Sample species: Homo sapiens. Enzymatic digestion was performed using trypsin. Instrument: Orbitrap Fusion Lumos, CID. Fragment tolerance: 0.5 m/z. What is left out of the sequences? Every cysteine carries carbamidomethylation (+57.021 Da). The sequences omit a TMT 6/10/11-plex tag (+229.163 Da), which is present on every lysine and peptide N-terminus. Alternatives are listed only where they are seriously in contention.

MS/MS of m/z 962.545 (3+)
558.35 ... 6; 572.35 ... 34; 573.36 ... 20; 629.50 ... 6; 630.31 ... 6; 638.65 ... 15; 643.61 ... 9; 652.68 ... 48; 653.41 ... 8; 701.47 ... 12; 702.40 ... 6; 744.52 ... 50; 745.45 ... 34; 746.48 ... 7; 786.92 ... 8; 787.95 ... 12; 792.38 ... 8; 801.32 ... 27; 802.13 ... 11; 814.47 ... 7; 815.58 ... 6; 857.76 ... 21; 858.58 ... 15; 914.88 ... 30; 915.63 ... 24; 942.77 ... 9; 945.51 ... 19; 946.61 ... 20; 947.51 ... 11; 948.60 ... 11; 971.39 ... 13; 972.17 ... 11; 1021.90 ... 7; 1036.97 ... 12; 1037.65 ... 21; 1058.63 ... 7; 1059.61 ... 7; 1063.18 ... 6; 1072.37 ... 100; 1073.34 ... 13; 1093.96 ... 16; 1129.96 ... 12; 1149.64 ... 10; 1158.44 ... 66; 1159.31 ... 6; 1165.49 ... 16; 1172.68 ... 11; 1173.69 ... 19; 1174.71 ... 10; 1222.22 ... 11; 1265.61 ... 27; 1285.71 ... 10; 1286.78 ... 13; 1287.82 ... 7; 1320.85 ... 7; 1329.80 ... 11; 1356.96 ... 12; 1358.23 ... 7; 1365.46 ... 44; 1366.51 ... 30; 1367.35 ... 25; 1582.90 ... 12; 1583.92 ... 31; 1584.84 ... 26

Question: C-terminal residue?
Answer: Arginine [R].

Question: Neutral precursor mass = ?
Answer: The neutral mass is 2884.613 Da, from (m/z − 1.00728) × 3.

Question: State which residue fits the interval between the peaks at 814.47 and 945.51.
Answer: Difference 131.04, in line with methionine (M) (residue mass 131.04).

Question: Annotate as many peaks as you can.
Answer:
572.35: y5
701.47: y6 +E
814.47: y7 +I
945.51: y8 +M
1058.63: y9 +I
1172.68: y10 +N
1285.71: y11 +I
643.61: y11++
1582.90: y14 +PSL
558.35: b3 +QSL
629.50: b4 +A
946.61: b7 +DTT
652.68: b8++ +K
801.32: b11++ +PSL
857.76: b12++ +I
914.88: b13++ +N
971.39: b14++ +I
1036.97: b15++ +M
1286.78: b8-NH3
744.52: b5 or b10++
702.40: y6 isotope
947.51: b7 isotope
1287.82: b8-NH3 isotope

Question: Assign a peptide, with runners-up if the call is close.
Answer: QSLADTTKPSLINIMIEPQATR [near certain]

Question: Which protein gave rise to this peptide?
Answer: 2-hydroxyacyl-CoA lyase 1 (HACL1, Q9UJ83), residues 544 to 565.